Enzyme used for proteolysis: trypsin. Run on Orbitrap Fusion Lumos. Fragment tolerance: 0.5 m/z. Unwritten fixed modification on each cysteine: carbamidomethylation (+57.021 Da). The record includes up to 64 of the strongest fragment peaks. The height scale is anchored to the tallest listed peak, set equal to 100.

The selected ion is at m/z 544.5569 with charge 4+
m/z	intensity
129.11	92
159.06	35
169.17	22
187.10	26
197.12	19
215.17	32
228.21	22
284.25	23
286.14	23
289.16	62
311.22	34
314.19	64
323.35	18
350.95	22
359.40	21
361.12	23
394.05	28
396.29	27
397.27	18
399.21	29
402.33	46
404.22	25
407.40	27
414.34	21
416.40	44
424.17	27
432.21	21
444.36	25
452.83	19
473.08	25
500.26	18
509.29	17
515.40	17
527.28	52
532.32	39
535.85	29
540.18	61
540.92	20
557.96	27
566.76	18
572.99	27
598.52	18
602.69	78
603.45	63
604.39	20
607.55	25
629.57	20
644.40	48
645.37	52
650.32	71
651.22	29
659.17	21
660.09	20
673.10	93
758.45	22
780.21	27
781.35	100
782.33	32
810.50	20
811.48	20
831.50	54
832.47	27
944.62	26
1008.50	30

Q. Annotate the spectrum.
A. 289.16 (y2+); 404.22 (y3+); 532.32 (y4+); 645.37 (y5+); 323.35 (y5++); 944.62 (y7+); 572.99 (y9++); 629.57 (y10++); 780.21 (y13++); 650.32 (y16+++); 228.21 (b2+); 566.76 (b10++); 557.96 (b10-H2O++); 607.55 (b11-H2O++); 416.40 (b7++ or y6++); 673.10 (y11++ or b12++); 831.50 (y6+ or b7+); 540.18 (p-H2O++++); 159.06 (imm. W)

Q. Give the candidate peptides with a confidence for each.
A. VKHDHTLSLTVLWLKDNR (confidence 99%)

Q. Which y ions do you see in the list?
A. y2, y3, y4, y5, y7, y9, y10, y13 and y16.

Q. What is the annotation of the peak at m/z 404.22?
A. You are looking at y3+ at m/z 404.22, which corresponds to the last 3 residues (DNR), charge 1+.

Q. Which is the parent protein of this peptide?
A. Neuronal cell adhesion molecule (NRCAM, Q92823), residues 569 to 586.

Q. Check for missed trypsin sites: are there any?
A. missed=2; after K2 and K15.